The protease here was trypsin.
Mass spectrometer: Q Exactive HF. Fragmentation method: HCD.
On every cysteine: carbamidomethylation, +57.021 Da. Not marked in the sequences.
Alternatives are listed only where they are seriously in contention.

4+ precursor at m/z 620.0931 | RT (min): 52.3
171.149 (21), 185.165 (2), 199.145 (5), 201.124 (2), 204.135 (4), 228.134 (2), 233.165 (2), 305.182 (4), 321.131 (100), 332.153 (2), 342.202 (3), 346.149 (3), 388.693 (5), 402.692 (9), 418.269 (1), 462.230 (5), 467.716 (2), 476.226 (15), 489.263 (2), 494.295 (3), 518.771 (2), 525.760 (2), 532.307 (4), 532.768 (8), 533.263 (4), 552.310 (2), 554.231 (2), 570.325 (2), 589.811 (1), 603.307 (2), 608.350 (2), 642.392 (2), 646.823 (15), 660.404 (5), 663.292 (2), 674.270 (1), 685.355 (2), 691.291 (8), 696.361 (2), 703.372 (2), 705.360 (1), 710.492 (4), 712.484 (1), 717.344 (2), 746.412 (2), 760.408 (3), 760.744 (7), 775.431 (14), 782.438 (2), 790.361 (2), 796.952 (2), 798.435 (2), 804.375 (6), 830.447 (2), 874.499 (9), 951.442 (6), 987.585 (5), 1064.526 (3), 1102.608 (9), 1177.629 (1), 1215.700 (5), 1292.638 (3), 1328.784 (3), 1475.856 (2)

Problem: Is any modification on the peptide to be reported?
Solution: No, nothing to report.

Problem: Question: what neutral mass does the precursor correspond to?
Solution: 2476.343 Da = 4 × (m/z − 1.00728).

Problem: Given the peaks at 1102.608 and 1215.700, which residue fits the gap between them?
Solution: Peak-to-peak difference 113.092; matches leucine or isoleucine (L/I), residue mass 113.084.

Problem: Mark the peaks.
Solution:
- y2 +GK, 204.14
- y3 +T, 305.18
- y4 +L, 418.27
- y5 +N, 532.31
- y6 +K, 660.40
- y7 +D, 775.43
- y8 +V, 874.50
- y9 +L, 987.59
- y9²⁺, 494.30
- y10 +D, 1102.61
- y11 +L, 1215.70
- y11²⁺, 608.35
- y12 +L, 1328.78
- y13 +F, 1475.86
- y21³⁺, 760.41
- b2 +VV, 199.15
- y4-NH3²⁺, 201.12
- y6-H2O, 642.39
- a2, 171.15
- internal LLD, 342.20
- y21³⁺+i, 760.74

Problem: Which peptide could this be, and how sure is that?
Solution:
* VVSGGTHNHLFLLDLVDKNLTGK, 99%